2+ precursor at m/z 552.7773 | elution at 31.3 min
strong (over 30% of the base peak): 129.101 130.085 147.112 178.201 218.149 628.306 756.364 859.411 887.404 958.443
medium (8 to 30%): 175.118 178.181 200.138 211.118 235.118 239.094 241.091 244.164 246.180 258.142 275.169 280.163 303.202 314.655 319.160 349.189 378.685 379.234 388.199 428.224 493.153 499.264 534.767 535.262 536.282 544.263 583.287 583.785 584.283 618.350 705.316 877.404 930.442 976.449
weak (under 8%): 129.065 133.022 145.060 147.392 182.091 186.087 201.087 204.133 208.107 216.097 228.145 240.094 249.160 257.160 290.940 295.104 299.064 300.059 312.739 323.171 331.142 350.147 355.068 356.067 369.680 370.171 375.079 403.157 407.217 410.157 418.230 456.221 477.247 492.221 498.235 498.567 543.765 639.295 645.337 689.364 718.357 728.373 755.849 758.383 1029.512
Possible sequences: {"ARAEAEQMAK": "99%"}
Mods: none
Chemical formula: C44H77N15O16S
Monoisotopic mass: 1103.5393 Da
Mass error: +0.6 ppm
Intensity explained: 58%
Backbone bonds with an ion: 7 of 9
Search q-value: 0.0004
Observed mass: 1103.540 Da
Stretches of unproven order: A1-R2, A3-E4
Fragment assignments: 129.101 y1-H2O | 130.085 y1-NH3 | 147.112 y1 | 200.138 y2-H2O | 201.087 int(AE) | 211.118 b2-NH3 | 218.149 y2 | 228.145 b2 | 314.655 b6(2+) | 331.142 int(QMA) | 349.189 y3 | 369.680 b7-H2O(2+) | 370.171 b7-NH3(2+) | 378.685 b7(2+) | 428.224 b4 | 477.247 y4 | 499.264 b5 | 543.765 p-H2O(2+) | 544.263 p-NH3(2+) | 628.306 b6 | 756.364 b7 | 859.411 a8 | 877.404 y8 | 887.404 b8 | 930.442 a9 | 958.443 b9

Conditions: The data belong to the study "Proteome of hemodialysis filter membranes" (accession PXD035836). The specimen is from Homo sapiens. The sample: material: hemodialysis membrane eluate; clinical group: end stage renal disease; treatment: hemodialysis; extract: chaotropic buffer elution; method: Orbitrap Fusion Lumos. The protease used was trypsin. Peptide fragmentation: HCD.